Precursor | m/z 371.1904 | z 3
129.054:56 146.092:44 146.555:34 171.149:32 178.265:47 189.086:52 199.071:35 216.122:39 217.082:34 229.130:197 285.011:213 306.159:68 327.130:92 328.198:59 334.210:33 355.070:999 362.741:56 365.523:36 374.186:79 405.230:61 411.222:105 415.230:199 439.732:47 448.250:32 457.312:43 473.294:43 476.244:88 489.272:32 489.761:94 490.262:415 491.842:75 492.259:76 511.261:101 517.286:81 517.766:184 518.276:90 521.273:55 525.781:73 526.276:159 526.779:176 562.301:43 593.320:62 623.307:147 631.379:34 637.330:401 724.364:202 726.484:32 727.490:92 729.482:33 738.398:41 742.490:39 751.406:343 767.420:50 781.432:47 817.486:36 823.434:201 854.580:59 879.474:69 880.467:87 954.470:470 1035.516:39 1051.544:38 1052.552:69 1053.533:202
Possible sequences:
1) DTQKFSVMR (secure, 99%)
Molecular formula: C47H78N14O15S; Mass error: +0.2 ppm; Backbone bonds with an ion: 7 of 8; Protein match: DNA replication licensing factor MCM2 (MCM2, P49736); Order not shown by the fragments: D1-T2
Interpreted peaks:
189.086 → a2
199.071 → b2-H2O
217.082 → b2
306.159 → y2
327.130 → b3-H2O
405.230 → y3
439.732 → y7-NH3 2+
448.250 → y7 2+
476.244 → z4
489.761 → y8-H2O 2+
490.262 → c4
492.259 → y4
623.307 → z5
637.330 → c5
724.364 → c6
751.406 → z6
767.420 → y6
823.434 → c7
879.474 → z7
880.467 → z7+H
954.470 → c8

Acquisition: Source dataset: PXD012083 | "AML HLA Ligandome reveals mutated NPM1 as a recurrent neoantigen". The sample is from Homo sapiens. Sample details: clinical group: acute myeloid leukemia; extract: HLA-bound peptides (immunoprecipitation). The analysis was done without digesting the sample with a protease. Dissociation method: EThcD.